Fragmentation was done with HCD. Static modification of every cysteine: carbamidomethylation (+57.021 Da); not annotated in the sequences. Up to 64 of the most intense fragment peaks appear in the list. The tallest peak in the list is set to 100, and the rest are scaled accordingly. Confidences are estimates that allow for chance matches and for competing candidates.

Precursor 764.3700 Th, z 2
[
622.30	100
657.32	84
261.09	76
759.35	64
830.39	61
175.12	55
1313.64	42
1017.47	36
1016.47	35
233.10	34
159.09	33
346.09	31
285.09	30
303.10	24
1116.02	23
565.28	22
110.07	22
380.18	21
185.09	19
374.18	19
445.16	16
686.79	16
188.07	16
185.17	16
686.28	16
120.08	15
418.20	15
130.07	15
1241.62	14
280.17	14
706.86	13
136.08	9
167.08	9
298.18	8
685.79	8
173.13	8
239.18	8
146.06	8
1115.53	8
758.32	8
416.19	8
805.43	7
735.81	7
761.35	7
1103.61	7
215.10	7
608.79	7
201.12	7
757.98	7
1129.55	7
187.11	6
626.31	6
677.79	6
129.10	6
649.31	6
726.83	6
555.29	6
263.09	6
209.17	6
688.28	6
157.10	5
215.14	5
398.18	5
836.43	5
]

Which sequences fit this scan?
DVPSLWAHGFQDR (prob. 0.99)

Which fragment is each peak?
110.07 → imm. H
120.08 → imm. F
157.10 → int PS-CO
159.09 → imm. W
167.08 → int PS-H2O
173.13 → int SL-CO
175.12 → y1
185.09 → int PS
187.11 → a2
201.12 → int SL
215.10 → b2
280.17 → int PSL-H2O
298.18 → int PSL
380.18 → y6++
418.20 → y3
555.29 → int PSLWA
565.28 → y4
608.79 → y10++
622.30 → y5
657.32 → y11++
706.86 → y12++
759.35 → y6
830.39 → y7
1016.47 → y8
1017.47 → y8 13C
1129.55 → y9
1313.64 → y11